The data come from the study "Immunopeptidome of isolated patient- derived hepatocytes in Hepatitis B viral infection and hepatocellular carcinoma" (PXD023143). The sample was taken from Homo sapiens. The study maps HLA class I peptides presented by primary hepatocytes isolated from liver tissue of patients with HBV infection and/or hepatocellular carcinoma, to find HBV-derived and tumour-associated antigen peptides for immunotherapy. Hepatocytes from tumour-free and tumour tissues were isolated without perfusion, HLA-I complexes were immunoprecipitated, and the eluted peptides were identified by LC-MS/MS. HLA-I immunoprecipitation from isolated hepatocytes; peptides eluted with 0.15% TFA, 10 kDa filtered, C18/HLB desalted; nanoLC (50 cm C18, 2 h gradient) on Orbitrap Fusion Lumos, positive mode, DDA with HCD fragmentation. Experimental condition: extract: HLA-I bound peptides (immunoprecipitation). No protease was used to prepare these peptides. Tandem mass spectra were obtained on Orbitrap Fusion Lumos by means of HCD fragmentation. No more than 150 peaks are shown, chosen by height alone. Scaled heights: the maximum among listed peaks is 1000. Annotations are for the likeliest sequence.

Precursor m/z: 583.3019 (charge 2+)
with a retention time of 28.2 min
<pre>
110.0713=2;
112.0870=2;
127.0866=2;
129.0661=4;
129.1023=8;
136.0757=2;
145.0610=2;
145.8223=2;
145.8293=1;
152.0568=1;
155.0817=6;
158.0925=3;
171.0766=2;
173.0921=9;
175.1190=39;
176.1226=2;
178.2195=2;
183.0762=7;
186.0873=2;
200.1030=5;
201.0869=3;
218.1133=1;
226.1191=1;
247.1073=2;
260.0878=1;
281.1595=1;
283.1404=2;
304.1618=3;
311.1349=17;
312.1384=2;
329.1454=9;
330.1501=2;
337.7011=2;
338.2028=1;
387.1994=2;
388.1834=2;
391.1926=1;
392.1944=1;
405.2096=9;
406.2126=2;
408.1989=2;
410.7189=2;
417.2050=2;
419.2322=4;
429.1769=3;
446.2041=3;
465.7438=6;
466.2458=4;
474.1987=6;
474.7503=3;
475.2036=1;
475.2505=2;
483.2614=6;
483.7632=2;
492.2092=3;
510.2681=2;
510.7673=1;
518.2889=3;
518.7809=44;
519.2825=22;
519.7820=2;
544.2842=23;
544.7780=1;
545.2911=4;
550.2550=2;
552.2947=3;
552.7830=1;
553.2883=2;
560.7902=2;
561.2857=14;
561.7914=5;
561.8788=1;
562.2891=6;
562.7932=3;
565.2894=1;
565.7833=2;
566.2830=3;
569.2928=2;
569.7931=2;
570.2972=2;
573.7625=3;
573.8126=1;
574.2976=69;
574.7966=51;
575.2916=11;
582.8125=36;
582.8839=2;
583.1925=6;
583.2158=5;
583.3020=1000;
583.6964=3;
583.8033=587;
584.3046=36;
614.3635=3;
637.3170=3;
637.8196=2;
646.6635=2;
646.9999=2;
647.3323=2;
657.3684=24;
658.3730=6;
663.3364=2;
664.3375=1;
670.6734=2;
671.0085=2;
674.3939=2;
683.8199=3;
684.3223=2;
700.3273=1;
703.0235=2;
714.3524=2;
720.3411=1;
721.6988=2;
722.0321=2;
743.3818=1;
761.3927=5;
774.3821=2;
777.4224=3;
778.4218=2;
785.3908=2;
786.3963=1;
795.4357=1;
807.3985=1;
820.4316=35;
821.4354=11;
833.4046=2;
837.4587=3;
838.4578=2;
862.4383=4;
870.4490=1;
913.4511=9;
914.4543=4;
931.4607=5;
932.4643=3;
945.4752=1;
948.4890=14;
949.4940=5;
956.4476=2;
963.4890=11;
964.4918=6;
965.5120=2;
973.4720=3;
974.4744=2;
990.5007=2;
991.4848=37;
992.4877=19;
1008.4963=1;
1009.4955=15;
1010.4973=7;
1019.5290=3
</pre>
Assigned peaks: immonium R-17 at 112.09; immonium Y at 136.08; y1-17 at 158.09; a2 at 173.09; y1 at 175.12; y1 13C at 176.12; b2-18 at 183.08; internal AQ at 200.10; b2 at 201.09; y4^2 at 281.16; y2 at 304.16; b3-18 at 311.13; b3-18 13C at 312.14; b3 at 329.15; b3 13C at 330.15; y5^2 at 337.70; y5^2 13C at 338.20; y3-18 at 387.20; y3-17 at 388.18; y3 at 405.21; y3 13C at 406.21; y6-17^2 at 410.72; y6^2 at 419.23; b4-18 at 474.20; y7-17^2 at 474.75; b4-18 13C at 475.20; y7-17^2 13C at 475.25; y7^2 at 483.26; y7^2 13C at 483.76; b4 at 492.21; y8-17^2 at 510.27; y8-17^2 13C at 510.77; y8^2 at 518.78; y8^2 13C at 519.28; y8^2 13C2 at 519.78; y4-17 at 544.28; y4-17 13C at 545.29; precursor-18^2 at 574.30; precursor-18^2 13C at 574.80; precursor^2 at 583.30; precursor^2 13C at 583.80; precursor^2 13C2 at 584.30; y5-17 at 657.37; y5-17 13C at 658.37; y5 at 674.39; b6-18 at 743.38; b6 at 761.39; y6-17 at 820.43; y6-17 13C at 821.44; y6 at 837.46; y6 13C at 838.46; b7 at 862.44; y7-17 at 948.49; y7-17 13C at 949.49; a8 at 963.49; a8 13C at 964.49; y7 at 965.51; b8-18 at 973.47; b8-18 13C at 974.47; b8 at 991.48; b8 13C at 992.49; y8-17 at 1019.53
Best candidate: EAQYIRTER
Match confidence: high, 99%
Molecular formula: C49H80N16O17
Theoretical neutral mass: 1164.5887 Da
Mass error: +0.4 ppm
Matched intensity: 88%
Cleavages seen: 8 of 8
Protein match: Protein-L-isoaspartate O-methyltransferase domain-containing protein 1 (PCMTD1, Q96MG8)
Taxon: Homo sapiens
Precursor neutral mass: 1164.589 Da
Residues whose order the peaks leave open: none